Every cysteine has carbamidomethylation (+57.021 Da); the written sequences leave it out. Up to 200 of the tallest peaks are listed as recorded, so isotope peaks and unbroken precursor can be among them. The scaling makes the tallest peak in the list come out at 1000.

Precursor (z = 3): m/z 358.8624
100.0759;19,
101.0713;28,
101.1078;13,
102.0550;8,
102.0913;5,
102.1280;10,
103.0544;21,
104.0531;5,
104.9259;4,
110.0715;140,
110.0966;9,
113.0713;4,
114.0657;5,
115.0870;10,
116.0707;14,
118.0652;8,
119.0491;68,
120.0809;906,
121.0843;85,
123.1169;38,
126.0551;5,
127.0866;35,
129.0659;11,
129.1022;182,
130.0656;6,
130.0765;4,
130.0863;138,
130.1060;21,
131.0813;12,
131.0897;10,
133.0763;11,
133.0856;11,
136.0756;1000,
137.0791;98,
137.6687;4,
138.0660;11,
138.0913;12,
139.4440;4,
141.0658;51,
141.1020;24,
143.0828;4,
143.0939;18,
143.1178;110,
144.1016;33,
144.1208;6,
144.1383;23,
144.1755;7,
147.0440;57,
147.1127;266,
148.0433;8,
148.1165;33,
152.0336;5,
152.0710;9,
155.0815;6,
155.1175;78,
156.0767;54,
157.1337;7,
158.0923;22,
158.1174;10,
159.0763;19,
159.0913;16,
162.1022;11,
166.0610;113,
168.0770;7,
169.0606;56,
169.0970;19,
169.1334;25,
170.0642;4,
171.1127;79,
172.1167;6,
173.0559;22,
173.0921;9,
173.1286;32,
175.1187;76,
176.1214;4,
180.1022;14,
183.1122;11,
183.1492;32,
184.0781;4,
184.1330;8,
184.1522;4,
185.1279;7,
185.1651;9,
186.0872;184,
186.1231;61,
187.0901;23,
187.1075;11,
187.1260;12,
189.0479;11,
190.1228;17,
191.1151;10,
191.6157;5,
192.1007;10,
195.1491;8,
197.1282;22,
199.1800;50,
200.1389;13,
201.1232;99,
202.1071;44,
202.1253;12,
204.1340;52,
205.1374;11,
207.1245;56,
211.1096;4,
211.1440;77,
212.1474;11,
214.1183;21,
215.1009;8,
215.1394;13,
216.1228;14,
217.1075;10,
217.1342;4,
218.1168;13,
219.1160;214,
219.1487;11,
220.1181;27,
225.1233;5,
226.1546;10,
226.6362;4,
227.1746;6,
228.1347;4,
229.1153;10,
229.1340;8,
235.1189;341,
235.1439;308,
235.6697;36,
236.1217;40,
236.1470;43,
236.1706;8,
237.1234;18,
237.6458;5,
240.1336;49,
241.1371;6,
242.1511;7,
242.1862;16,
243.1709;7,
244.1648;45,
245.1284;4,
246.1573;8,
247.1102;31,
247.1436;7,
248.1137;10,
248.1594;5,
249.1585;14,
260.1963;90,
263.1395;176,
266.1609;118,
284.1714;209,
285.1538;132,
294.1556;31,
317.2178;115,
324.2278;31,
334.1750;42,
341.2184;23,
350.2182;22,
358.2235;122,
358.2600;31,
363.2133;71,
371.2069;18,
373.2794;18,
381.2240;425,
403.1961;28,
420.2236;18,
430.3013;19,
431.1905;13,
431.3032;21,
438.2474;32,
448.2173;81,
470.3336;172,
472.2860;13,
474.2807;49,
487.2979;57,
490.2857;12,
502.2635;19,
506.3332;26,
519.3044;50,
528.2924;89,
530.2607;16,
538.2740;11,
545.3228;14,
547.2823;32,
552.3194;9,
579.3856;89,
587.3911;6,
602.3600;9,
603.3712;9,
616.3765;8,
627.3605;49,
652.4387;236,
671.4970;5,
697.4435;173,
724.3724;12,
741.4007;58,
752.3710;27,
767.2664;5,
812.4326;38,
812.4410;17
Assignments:
- 101.1078: immonium K
- 110.0715: immonium H
- 120.0809: immonium F
- 121.0843: immonium F iso1
- 129.1022: y1-H2O
- 130.0863: y1-NH3
- 131.0897: y1-NH3 iso1
- 136.0756: immonium Y
- 137.0791: immonium Y iso1
- 143.1178: internal VA-CO
- 144.1208: internal VA-CO iso1
- 147.1127: y1
- 148.1165: y1 iso1
- 158.0923: internal AN-CO
- 171.1127: internal VA
- 172.1167: internal VA iso1
- 186.0872: internal AN
- 186.1231: internal NV-CO
- 187.0901: internal AN iso1
- 187.1260: internal NV-CO iso1
- 191.1151: y3^2+
- 191.6157: y3^2+ iso1
- 207.1245: internal PH-CO
- 214.1183: internal NV
- 219.1487: internal VF-CO
- 235.1189: internal PH
- 235.1439: a2
- 236.1217: internal PH iso1
- 236.1470: a2 iso1
- 245.1284: b2-H2O
- 247.1436: internal VF
- 263.1395: b2
- 266.1609: y2-H2O
- 284.1714: y2
- 285.1538: internal VAN
- 334.1750: b3
- 363.2133: y3-H2O
- 371.2069: y6^2+
- 381.2240: y3
- 420.2236: a4
- 431.1905: b4-NH3
- 448.2173: b4
- 528.2924: y4
- 530.2607: b5-NH3
- 547.2823: b5
- 627.3605: y5
- 724.3724: y6-NH3
- 741.4007: y6
- 812.4410: y7
Likeliest peptide: YVANVFPHK, probability 99%
Chemical formula: C52H75N13O12; Theoretical neutral mass: 1073.5658 Da; Precursor mass error: -0.4 ppm; Explained intensity: 59%; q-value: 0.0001; Observed mass: 1073.565 Da

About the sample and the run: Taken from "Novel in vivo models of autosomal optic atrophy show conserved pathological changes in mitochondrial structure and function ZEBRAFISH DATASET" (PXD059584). Species of origin: Danio rerio. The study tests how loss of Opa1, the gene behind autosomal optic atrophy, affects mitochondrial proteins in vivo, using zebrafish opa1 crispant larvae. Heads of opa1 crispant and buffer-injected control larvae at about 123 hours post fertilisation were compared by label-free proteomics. The proteins had been digested by trypsin. Note that the instrument was Q Exactive. Where isotope peaks gave a fragment's charge, it was converted to its singly charged m/z.